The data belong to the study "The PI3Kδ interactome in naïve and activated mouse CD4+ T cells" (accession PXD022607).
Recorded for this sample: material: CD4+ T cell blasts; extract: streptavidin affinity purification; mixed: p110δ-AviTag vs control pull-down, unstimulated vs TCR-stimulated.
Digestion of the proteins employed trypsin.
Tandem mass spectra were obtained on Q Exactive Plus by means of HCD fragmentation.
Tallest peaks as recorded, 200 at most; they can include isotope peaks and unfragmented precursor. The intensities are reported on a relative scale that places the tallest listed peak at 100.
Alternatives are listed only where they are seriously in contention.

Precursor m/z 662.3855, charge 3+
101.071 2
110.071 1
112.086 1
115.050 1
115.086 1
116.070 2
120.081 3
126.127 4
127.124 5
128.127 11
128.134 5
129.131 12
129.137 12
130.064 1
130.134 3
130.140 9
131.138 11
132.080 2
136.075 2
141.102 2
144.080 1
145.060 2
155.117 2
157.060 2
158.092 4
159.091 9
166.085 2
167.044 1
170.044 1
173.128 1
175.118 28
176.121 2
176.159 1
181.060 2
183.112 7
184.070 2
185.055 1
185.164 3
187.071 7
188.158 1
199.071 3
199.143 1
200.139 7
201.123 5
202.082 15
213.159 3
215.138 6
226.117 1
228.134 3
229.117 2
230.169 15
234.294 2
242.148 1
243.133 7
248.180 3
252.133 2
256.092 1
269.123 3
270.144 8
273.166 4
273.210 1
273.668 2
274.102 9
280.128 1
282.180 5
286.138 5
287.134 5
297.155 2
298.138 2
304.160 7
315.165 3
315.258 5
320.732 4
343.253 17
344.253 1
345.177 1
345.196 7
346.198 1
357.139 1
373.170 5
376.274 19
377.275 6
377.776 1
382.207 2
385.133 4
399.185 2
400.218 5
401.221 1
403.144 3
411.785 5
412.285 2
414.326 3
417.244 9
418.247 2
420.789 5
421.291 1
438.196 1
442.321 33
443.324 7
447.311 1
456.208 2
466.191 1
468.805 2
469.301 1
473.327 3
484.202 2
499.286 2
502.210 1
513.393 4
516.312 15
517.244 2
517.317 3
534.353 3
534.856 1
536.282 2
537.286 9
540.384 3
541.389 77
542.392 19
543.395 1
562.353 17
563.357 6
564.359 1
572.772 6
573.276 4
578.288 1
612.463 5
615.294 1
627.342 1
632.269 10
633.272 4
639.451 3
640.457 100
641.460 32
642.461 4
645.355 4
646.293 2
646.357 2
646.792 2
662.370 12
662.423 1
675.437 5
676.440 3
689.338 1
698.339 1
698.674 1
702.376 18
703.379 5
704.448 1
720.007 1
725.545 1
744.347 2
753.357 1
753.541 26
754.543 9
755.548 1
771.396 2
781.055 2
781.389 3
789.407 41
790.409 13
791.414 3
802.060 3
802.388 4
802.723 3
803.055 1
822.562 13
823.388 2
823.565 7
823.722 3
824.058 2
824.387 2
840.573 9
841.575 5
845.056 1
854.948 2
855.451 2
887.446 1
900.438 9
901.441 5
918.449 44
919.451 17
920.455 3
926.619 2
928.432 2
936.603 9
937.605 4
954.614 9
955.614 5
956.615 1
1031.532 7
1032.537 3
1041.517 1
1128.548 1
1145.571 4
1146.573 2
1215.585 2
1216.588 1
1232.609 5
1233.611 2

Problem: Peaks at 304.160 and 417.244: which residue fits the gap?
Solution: A residue mass of 113.084, that of leucine or isoleucine (L/I), matches the observed gap of 113.084.

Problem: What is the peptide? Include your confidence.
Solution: (+229.16)-LVVVISNIESGEVLER
Match probability: 0.99

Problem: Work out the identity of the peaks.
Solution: R-NH3 immonium at 112.086 | reporter ion at 126.127 | reporter ion at 127.124 | reporter ion at 128.127 | reporter ion at 128.134 | reporter ion at 129.131 | reporter ion at 129.137 | reporter ion at 130.134 | reporter ion at 130.140 | reporter ion at 131.138 | internal SG at 145.060 | y1-NH3 at 158.092 | internal IS-CO at 173.128 | y1 at 175.118 | y1 iso1 at 176.121 | internal IS-H2O at 183.112 | internal SN-H2O at 184.070 | internal VI-CO at 185.164 | internal GE at 187.071 | internal VV at 199.143 | internal NI-CO at 200.139 | internal IS at 201.123 | internal SN at 202.082 | internal VI at 213.159 | internal IE-CO at 215.138 | internal NI at 228.134 | internal EV at 229.117 | intact tag at 230.169 | internal IE at 243.133 | internal ESG-H2O at 256.092 | internal ESG at 274.102 | internal GEV at 286.138 | y2-NH3 at 287.134 | internal ISN-H2O at 297.155 | y2 at 304.160 | internal ISN at 315.165 | a1 at 315.258 | b1 at 343.253 | b1 iso1 at 344.253 | internal SGEV at 373.170 | y3-NH3 at 400.218 | y3-NH3 iso1 at 401.221 | internal ESGE at 403.144 | a2 at 414.326 | y3 at 417.244 | y3 iso1 at 418.247 | b2 at 442.321 | b2 iso1 at 443.324 | y4-NH3 at 499.286 | a3 at 513.393 | y4 at 516.312 | y4 iso1 at 517.317 | b3 at 541.389 | b3 iso1 at 542.392 | b3 iso2 at 543.395 | a4 at 612.463 | y5-H2O at 627.342 | b4 at 640.457 | b4 iso1 at 641.460 | b4 iso2 at 642.461 | y5 at 645.355 | y5 iso1 at 646.357 | y6 at 702.376 | y6 iso1 at 703.379 | a5 at 725.545 | b5 at 753.541 | b5 iso1 at 754.543 | b5 iso2 at 755.548 | y7-H2O at 771.396 | y7 at 789.407 | y7 iso1 at 790.409 | y7 iso2 at 791.414 | b6-H2O at 822.562 | b6-H2O iso1 at 823.565 | b6 at 840.573 | b6 iso1 at 841.575 | y8-H2O at 900.438 | y8-H2O iso1 at 901.441 | y8 at 918.449 | y8 iso1 at 919.451 | y8 iso2 at 920.455 | a7 at 926.619 | b7-H2O at 936.603 | b7-H2O iso1 at 937.605 | b7 at 954.614 | b7 iso1 at 955.614 | b7 iso2 at 956.615 | y9 at 1031.532 | y9 iso1 at 1032.537 | y10-NH3 at 1128.548 | y10 at 1145.571 | y10 iso1 at 1146.573 | y11-NH3 at 1215.585 | y11-NH3 iso1 at 1216.588 | y11 at 1232.609 | y11 iso1 at 1233.611

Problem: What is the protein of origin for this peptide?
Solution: Mitotic spindle assembly checkpoint protein MAD2A (Mad2l1, Q9Z1B5), residues 84 to 99.